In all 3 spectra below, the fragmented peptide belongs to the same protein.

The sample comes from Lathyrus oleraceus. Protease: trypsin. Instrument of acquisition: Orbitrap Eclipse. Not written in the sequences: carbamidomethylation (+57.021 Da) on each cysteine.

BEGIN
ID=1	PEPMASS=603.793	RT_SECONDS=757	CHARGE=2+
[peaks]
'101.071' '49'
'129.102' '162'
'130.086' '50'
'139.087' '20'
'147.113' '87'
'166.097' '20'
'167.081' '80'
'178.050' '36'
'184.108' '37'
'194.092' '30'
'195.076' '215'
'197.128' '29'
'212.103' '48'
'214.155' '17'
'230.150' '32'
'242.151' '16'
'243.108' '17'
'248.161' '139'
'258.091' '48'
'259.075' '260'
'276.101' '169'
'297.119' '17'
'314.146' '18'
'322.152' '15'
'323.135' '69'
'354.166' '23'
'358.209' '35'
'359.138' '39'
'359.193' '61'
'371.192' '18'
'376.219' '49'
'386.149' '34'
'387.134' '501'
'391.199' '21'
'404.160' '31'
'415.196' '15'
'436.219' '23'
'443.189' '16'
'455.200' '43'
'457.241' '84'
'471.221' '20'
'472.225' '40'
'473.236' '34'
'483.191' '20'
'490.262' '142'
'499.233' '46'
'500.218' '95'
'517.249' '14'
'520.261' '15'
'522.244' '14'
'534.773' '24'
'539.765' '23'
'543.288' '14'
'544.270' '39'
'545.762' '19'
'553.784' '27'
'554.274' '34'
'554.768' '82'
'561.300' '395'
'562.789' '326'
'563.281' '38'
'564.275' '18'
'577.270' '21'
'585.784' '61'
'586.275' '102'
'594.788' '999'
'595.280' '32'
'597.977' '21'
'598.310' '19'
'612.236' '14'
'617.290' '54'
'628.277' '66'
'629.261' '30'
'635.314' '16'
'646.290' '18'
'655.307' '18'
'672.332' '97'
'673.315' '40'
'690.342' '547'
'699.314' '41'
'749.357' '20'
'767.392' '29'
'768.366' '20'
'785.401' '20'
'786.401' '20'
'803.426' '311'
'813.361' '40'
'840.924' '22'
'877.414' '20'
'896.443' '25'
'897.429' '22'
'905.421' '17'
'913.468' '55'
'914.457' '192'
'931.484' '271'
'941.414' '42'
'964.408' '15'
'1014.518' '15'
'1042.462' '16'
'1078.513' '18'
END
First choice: QM[Oxidation]QLEANQTK 99%
Marked peaks:
  101.071 a_1
  129.102 y_1-H2O
  130.086 y_1-NH3
  147.113 y_1
  212.103 b_2-CH4SO
  214.155 int QL-CO
  230.150 y_2-H2O
  242.151 int QL
  243.108 int NQ
  248.161 y_2
  258.091 b_2-H2O
  259.075 b_2-NH3
  276.101 b_2
  314.146 int ANQ
  358.209 y_3-H2O
  359.193 y_3-NH3
  371.192 int QLE
  376.219 y_3
  386.149 b_3-H2O
  387.134 b_3-NH3
  404.160 b_3
  415.196 int ANQT
  443.189 int EANQ
  457.241 y_8-H2O^2
  473.236 y_4-NH3
  490.262 y_4
  499.233 b_4-H2O
  500.218 b_4-NH3
  517.249 b_4
  539.765 y_9^2
  543.288 y_5-H2O
  544.270 y_5-NH3
  561.300 y_5
  594.788 parent-H2O^2
  595.280 parent-NH3^2
  628.277 b_5-H2O
  629.261 b_5-NH3
  646.290 b_5
  672.332 y_6-H2O
  673.315 y_6-NH3
  690.342 y_6
  699.314 b_6-H2O
  786.401 y_7-NH3
  803.426 y_7
  813.361 b_7-H2O
  913.468 y_8-H2O
  914.457 y_8-NH3
  931.484 y_8
  941.414 b_8-H2O
  1014.518 y_9-CH4SO
  1042.462 b_9-H2O
  1078.513 y_9

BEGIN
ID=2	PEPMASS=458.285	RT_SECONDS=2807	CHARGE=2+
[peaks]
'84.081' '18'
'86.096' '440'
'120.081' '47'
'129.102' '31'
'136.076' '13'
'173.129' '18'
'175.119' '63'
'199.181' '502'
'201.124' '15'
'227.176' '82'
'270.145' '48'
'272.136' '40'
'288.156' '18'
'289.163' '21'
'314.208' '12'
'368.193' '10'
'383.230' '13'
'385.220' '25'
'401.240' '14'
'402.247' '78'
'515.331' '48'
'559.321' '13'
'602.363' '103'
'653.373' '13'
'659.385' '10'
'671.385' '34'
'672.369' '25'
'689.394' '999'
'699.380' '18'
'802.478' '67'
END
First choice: LISSIINR 99%
Marked peaks:
  86.096 imm(L/I)
  173.129 int IS-CO
  175.119 y_1
  199.181 a_2
  201.124 int IS
  227.176 b_2
  270.145 int ISS-H2O
  272.136 y_2-NH3
  288.156 int ISS
  289.163 y_2
  314.208 b_3
  383.230 b_4-H2O
  385.220 y_3-NH3
  401.240 b_4
  402.247 y_3
  515.331 y_4
  602.363 y_5
  671.385 y_6-H2O
  672.369 y_6-NH3
  689.394 y_6
  802.478 y_7

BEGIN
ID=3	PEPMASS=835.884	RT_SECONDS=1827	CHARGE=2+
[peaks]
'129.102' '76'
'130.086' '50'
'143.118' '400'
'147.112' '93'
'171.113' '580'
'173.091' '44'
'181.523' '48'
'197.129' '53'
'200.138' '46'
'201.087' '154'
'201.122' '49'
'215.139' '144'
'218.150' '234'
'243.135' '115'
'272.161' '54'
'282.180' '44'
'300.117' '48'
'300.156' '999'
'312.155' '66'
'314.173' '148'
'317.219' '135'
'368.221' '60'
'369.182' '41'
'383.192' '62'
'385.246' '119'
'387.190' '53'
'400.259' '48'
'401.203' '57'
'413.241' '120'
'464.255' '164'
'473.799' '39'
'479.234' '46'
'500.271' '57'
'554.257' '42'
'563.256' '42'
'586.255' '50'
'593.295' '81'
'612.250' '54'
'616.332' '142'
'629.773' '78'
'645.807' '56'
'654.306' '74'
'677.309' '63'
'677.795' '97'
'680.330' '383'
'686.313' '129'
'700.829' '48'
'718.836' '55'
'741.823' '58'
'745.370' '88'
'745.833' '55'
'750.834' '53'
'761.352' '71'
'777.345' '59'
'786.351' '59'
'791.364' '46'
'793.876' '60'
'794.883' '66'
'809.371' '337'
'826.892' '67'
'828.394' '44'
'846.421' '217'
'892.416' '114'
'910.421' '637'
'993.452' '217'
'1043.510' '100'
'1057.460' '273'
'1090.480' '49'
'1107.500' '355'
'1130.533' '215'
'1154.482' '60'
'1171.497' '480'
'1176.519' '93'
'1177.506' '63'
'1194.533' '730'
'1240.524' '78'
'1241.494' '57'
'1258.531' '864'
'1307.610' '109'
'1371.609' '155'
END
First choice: VAELSNM[Oxidation]TESEM[Oxidation]VAK 99%
Marked peaks:
  129.102 y_1-H2O
  130.086 y_1-NH3
  143.118 a_2
  147.112 y_1
  171.113 b_2
  173.091 int AE-CO
  200.138 y_2-H2O
  201.087 int AE
  201.122 y_2-NH3
  215.139 int EL-CO
  218.150 y_2
  243.135 int EL
  272.161 a_3
  300.156 b_3
  314.173 int AEL
  317.219 y_3
  385.246 a_4
  400.259 y_4-CH4SO
  401.203 int AELS
  413.241 b_4
  464.255 y_4
  500.271 b_5
  554.257 y_10-CH4SO^2
  586.255 y_10^2
  593.295 y_5
  616.332 y_6-CH4SO
  629.773 y_11^2
  677.309 y_12-H2O^2
  677.795 y_12-NH3^2
  680.330 y_6
  686.313 y_12^2
  718.836 y_13-CH4SO^2
  741.823 y_13-H2O^2
  745.370 y_7-CH4SO
  750.834 y_13^2
  761.352 b_7
  777.345 y_14-H2O^2
  786.351 y_14^2
  791.364 y_7-H2O
  809.371 y_7
  846.421 y_8-CH4SO
  892.416 y_8-H2O
  910.421 y_8
  993.452 y_9-CH4SO
  1057.460 y_9
  1107.500 y_10-CH4SO
  1154.482 y_10-NH3
  1171.497 y_10
  1194.533 y_11-CH4SO
  1240.524 y_11-H2O
  1241.494 y_11-NH3
  1258.531 y_11
  1307.610 y_12-CH4SO
  1371.609 y_12

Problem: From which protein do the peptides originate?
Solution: Protein chup1 (KIW84_022918, A0A9D4YBM3, Pisum sativum).

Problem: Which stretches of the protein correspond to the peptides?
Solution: LISSIINR (74-81), QMQLEANQTK (222-231), VAELSNMTESEMVAK (300-314).

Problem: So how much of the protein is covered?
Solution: Of 988 residues, they cover 33 (3%).